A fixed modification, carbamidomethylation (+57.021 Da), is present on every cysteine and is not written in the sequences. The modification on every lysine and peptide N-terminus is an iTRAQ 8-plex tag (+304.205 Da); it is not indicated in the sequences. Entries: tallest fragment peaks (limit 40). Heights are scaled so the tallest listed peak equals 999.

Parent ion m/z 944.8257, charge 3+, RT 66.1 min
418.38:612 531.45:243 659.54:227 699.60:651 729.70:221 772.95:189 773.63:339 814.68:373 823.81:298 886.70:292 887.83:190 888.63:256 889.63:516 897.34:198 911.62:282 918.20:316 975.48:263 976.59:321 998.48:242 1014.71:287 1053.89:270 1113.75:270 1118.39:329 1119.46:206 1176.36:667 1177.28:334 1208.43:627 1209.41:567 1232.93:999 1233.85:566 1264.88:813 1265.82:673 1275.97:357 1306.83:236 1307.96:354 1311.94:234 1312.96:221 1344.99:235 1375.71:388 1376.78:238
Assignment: unidentified

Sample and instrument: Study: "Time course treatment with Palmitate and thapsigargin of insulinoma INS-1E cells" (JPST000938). The sample was taken from Rattus rattus. Sample details: material: INS-1E insulinoma cells; strain: INS-1E. Digest: trypsin. Instrument: LTQ Orbitrap Velos; fragmentation: CID. Expect fragment mass errors of up to 0.5 m/z.